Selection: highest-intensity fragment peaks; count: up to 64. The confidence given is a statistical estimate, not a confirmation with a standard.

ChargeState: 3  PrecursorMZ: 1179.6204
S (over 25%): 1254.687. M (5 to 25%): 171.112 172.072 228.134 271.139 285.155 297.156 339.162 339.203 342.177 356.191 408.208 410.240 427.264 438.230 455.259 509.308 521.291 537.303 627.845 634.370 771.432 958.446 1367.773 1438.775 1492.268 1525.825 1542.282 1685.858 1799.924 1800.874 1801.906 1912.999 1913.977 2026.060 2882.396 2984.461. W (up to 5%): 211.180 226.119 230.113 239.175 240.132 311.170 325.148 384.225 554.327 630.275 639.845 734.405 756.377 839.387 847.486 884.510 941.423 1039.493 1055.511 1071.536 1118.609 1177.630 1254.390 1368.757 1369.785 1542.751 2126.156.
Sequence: AVGNIVTGDDIQTQVILNC(cam)SALPC(cam)LLHLLSSSK
How sure: secure, 99%
PTMs: carbamidomethylation on C19 and carbamidomethylation on C24
Calculated monoisotopic mass: 3535.8378 Da
Precursor error: +0.4 ppm
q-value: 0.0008
Species: Cricetulus griseus
Stretches of unproven order: A1-V2, T7-Q12, T13-V15, S20-A21, P23-L25, S30-K33
Matched peaks:
y4 408.208
y5 521.291
y6 634.370
y7 771.432
y8 884.510
y11 1254.687
y11++ 627.845
y12 1367.773
y14 1525.825
y15 1685.858
y16 1799.924
y17 1912.999
y18 2026.060
y21++ 1177.630
y27++ 1492.268
b2 171.112
b3 228.134
b4 342.177
b5 455.259
b6 554.327
y20-NH3++ 1118.609
b4-NH3 325.148
b5-NH3 438.230
b6-NH3 537.303
a5 427.264
GN internal 172.072
QT internal 230.113
VGN internal 271.139
GNI internal 285.155
VGNI internal 384.225
PC(cam)LLHL internal 734.405

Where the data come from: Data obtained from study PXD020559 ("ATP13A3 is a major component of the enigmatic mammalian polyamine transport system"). The specimen is from Cricetulus griseus. The study asks why mutant Chinese hamster ovary cells (CHO-MG) take up less polyamine and resist the polyamine synthesis inhibitor MGBG. Label-free membrane proteomics compared four biological replicates each of wild-type CHO and CHO-MG cells, alongside genome sequencing and knockdown or complementation of ATP13A3. Sample conditions: strain: CHO cells; material: cells; extract: membrane fraction. Protein cleavage by trypsin. Instrument | Q Exactive HF. Processing: isotope clusters collapsed and converted to charge 1; other peaks left as measured.